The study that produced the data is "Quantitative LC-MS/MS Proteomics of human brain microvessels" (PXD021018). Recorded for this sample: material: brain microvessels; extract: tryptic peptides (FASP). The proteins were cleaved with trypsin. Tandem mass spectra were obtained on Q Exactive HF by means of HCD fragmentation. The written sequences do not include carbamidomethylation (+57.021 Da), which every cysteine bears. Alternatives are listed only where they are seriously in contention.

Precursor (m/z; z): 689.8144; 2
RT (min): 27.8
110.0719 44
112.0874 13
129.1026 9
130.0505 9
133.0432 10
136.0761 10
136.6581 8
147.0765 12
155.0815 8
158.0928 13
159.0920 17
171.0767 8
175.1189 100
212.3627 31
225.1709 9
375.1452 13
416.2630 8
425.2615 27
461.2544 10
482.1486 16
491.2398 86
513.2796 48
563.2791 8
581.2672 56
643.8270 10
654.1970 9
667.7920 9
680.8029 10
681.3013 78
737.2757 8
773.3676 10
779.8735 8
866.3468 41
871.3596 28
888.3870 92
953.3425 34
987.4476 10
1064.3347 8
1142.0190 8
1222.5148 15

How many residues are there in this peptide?
The peptide has 12 residues.

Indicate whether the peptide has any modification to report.
No, none to report.

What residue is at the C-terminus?
R = arginine.

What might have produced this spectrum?
1) RLGADMEDVCGR (0.99)

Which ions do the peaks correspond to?
y(1) = 175.1189, b(8) = 888.3870, y(4) = 491.2398, precursor-NH3^2+ = 681.3013, b(5) = 513.2796, y(7) = 866.3468, b(8)-NH3 = 871.3596, y(11) = 1222.5148, y(1)-NH3 = 158.0928, y(3)-NH3 = 375.1452, imm(R-NH3) = 112.0874, b(9) = 987.4476, b(7) = 773.3676, imm(C(cam)) = 133.0432, precursor-H2O^2+ = 680.8029

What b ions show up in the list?
b5, b7, b8 and b9.

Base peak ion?
That peak, m/z 175.1189, is y(1): the last residue (R), charge 1+.